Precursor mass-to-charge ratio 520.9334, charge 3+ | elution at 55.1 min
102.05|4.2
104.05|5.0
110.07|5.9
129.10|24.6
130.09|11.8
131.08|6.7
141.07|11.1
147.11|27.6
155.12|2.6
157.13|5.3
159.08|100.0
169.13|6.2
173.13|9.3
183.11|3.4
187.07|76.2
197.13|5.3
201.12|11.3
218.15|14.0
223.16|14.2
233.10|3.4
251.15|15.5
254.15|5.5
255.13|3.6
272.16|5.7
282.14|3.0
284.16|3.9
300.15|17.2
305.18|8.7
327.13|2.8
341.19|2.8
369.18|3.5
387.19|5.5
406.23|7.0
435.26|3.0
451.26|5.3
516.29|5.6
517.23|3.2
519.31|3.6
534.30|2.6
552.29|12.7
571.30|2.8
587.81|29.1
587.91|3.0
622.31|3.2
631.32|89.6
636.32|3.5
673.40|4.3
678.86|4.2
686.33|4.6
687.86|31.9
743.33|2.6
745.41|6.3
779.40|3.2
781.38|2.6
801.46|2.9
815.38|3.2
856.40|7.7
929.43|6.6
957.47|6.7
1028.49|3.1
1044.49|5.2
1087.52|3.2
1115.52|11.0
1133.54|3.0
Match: DALSASDRPELTSAK (confident)
PTMs: none; Elemental formula: C64H109N19O26; Calculated monoisotopic mass: 1559.7791 Da; Bond coverage: 11 of 14; Observed mass: 1559.778 Da; Residues whose order the peaks leave open: D1-A2, S6-D7, P9-E10
Ions assigned: 159.08: a2, 631.32: y12^2, 187.07: b2, 687.86: y13^2, 587.81: y11^2, 147.11: y1, 129.10: y1-18, 300.15: b3, 218.15: y2, 552.29: y10^2, 130.09: y1-17, 201.12: y2-17, 305.18: y3, 406.23: y4, 745.41: y7, 272.16: a3, 387.19: b4, 451.26: y8^2, 102.05: E immonium, 678.86: y13-18^2, 519.31: y5, 369.18: b4-18, 622.31: y12-18^2, 282.14: b3-18
Looks chimeric with: HIPVSVNEDMVGHK (3+), giving 251.15: b2, 534.30: b5, 571.30: y5, 1028.49: y9, 1115.52: y10

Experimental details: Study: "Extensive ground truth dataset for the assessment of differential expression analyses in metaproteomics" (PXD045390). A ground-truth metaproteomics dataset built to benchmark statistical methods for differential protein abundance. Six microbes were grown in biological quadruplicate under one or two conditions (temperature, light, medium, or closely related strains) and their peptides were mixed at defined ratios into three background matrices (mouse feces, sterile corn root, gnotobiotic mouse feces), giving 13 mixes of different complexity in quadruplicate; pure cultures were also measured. Proteolytic enzyme: trypsin. Fragmentation: HCD; instrument: Orbitrap Exploris 480.